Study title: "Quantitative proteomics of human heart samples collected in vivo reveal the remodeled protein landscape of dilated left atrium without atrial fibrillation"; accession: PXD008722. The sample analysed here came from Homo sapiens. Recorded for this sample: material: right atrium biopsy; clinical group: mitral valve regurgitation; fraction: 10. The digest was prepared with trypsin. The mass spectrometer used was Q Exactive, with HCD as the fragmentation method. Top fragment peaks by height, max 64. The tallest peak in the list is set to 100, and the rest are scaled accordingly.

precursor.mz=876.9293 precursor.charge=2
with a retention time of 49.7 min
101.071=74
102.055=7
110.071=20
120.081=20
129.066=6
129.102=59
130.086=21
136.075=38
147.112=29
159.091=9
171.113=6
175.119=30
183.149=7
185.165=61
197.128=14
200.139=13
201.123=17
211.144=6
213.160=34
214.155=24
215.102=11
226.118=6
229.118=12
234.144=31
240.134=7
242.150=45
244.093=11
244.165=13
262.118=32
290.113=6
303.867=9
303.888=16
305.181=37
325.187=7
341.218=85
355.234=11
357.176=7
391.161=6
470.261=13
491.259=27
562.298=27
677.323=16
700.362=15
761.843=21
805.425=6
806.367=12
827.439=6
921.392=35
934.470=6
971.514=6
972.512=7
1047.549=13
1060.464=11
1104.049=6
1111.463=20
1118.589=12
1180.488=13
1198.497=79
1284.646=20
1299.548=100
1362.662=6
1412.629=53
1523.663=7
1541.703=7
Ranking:
- VLQLTSW[Trp->Kynurenin]DEDAWASK | 90%
Calculated mass: 1751.8366 Da
Precursor error: +4.2 ppm
Matched intensity: 67%
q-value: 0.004
Protein: Vinculin (VCL, P18206)
Protein's organism: Homo sapiens
Neutral mass: 1751.844 Da
Residues the ladder does not order: V1-L2
What each peak is:
101.071=74 "imm(Q)"
102.055=7 "imm(E)"
110.071=20 "?"
120.081=20 "?"
129.066=6 "?"
129.102=59 "y1-H2O"
130.086=21 "y1-NH3"
136.075=38 "?"
147.112=29 "y1"
159.091=9 "imm(W)"
171.113=6 "?"
175.119=30 "?"
183.149=7 "?"
185.165=61 "a2"
197.128=14 "?"
200.139=13 "?"
201.123=17 "?"
211.144=6 "?"
213.160=34 "b2"
214.155=24 "int(LQ-CO)"
215.102=11 "?"
226.118=6 "?"
229.118=12 "?"
234.144=31 "y2"
240.134=7 "?"
242.150=45 "int(LQ)"
244.093=11 "?"
244.165=13 "?"
262.118=32 "?"
290.113=6 "?"
303.867=9 "?"
303.888=16 "?"
305.181=37 "y3"
325.187=7 "?"
341.218=85 "b3"
355.234=11 "int(LQL)"
357.176=7 "?"
391.161=6 "?"
470.261=13 "?"
491.259=27 "y4"
562.298=27 "y5"
677.323=16 "y6"
700.362=15 "?"
761.843=21 "y13-H2O++"
805.425=6 "?"
806.367=12 "y7"
827.439=6 "?"
921.392=35 "y8"
934.470=6 "?"
971.514=6 "?"
972.512=7 "?"
1047.549=13 "?"
1060.464=11 "?"
1104.049=6 "?"
1111.463=20 "y9"
1118.589=12 "?"
1180.488=13 "y10-H2O"
1198.497=79 "y10"
1284.646=20 "?"
1299.548=100 "y11"
1362.662=6 "?"
1412.629=53 "y12"
1523.663=7 "y13-NH3"
1541.703=7 "?"